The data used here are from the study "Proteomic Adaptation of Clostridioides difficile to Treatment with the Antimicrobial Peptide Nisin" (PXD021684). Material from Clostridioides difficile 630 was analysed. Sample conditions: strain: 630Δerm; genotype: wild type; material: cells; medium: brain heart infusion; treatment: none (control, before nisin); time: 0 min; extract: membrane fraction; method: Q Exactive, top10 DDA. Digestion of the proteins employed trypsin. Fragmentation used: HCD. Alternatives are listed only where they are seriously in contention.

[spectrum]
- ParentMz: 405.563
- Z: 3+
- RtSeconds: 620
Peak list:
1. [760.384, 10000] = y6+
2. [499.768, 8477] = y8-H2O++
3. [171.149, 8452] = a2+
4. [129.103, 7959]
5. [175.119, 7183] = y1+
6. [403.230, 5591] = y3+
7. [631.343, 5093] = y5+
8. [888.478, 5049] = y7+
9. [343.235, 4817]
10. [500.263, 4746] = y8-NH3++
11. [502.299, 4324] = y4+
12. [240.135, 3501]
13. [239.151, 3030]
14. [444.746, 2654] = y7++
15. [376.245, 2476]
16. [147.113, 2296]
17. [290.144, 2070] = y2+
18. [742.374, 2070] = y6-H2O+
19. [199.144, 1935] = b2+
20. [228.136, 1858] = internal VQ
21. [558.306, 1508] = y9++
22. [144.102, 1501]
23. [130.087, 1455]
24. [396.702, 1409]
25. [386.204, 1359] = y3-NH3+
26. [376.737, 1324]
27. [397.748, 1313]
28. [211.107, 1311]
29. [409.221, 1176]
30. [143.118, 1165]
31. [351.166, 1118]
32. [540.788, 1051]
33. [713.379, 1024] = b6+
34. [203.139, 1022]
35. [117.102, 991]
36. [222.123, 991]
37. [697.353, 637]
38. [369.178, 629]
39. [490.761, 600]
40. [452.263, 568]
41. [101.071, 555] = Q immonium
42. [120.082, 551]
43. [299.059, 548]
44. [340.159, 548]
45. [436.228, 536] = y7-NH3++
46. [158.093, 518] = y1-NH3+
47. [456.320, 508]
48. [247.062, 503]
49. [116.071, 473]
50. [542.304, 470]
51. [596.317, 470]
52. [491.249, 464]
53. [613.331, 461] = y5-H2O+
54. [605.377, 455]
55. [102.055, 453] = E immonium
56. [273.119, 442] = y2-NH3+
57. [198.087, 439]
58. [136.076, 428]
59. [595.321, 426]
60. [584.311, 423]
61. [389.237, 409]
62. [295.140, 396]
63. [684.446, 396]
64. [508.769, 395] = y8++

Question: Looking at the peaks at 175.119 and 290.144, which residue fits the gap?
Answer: A difference of 115.025 is observed; it matches aspartate (D), residue mass 115.027.

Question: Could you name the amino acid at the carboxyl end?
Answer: Residue: arginine (R).

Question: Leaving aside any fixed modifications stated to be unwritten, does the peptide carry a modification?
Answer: Nope.

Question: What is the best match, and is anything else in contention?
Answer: VVQKEEVLDR (prob. 99%)